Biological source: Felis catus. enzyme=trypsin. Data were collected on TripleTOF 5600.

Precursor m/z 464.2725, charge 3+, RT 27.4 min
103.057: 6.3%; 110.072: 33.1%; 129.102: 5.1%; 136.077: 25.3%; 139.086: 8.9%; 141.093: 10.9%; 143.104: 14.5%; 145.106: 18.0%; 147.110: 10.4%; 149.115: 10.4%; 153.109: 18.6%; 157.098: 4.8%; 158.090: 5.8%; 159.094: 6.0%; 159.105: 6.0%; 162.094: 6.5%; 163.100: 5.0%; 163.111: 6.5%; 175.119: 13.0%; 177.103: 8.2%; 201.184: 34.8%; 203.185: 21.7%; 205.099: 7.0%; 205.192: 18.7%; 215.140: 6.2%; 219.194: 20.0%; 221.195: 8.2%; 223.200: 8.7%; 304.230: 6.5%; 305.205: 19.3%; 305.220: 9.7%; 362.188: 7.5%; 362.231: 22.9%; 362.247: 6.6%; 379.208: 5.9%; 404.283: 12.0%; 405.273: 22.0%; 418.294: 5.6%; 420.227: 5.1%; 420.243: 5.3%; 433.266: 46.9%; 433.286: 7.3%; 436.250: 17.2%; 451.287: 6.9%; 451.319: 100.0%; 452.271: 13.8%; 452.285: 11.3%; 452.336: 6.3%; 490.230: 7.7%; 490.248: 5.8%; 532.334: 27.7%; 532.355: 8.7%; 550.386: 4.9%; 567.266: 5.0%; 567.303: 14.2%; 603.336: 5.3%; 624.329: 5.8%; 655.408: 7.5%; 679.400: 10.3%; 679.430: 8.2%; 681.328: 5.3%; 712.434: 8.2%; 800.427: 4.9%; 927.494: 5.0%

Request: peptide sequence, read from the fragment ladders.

The precursor has m/z 464.2725 and charge 3+, which gives a neutral mass of 1389.796 Da.

Reading the y ions from the C-terminus, with water plus a proton (19.018) as the start:
y1 451.319: +432.301 = K(+304.21)
y3 655.408: +204.089 = a mass that would fit F + G
y4 712.434: +57.026 = G
Going from the last y ion to the whole peptide (MH+): 678.37 = a stretch of undetermined residues

b ions, from the N-terminus, starting at a proton (1.007):
b1 362.231: +361.224 = G with the terminal +304.21
b2 433.266: +71.035 = A
b3 532.334: +99.068 = V
b4 679.400: +147.066 = F

These singly charged ions give only part of the sequence: [iTRAQ8plex]-GAVFG<gap 204.089>K[iTRAQ8plex].

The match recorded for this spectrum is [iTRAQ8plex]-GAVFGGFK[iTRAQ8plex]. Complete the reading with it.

GF accounts for the 204.089 gap (calc. 204.090).
Total: 1389.823 Da calculated, 1389.796 Da from the precursor.

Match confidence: highly likely, 90%
Peak annotations: 451.319: y1; 655.408: y3; 712.434: y4; 362.231: b1; 433.266: b2; 532.334: b3; 679.400: b4; 405.273: a2